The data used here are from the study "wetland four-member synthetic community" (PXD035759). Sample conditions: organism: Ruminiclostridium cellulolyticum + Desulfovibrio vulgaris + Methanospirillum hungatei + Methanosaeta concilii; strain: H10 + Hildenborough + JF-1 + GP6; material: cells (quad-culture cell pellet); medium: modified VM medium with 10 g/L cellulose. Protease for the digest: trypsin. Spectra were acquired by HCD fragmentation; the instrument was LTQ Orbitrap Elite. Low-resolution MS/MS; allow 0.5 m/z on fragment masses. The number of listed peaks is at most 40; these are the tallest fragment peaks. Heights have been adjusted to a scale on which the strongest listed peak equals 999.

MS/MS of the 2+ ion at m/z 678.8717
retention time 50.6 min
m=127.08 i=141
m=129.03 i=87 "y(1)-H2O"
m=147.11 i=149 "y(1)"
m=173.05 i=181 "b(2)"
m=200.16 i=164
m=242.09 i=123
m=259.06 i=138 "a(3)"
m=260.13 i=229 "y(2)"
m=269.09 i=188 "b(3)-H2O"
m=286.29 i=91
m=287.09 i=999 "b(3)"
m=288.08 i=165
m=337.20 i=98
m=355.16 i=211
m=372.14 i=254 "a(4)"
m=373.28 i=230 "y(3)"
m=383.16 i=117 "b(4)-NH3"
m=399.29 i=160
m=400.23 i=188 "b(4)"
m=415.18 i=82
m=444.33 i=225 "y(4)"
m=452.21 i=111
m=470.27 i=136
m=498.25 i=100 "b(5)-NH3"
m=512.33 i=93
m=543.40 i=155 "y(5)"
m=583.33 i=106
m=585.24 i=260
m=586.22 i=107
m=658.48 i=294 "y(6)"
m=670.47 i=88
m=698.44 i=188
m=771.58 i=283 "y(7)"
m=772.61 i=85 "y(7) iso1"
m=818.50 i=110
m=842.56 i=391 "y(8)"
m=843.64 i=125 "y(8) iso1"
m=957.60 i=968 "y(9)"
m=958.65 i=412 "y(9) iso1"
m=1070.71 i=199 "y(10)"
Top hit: DGNIDALDVALLK
Reliability: secure, 99%
Could also be: none found
Mods: none | Theoretical neutral mass: 1355.7296 Da | Mass error: -0.6 ppm | Share of listed intensity explained: 71% | From protein: Glucanase (Ccel_0734, B8I7V6) | Residues the ladder does not order: D1-G2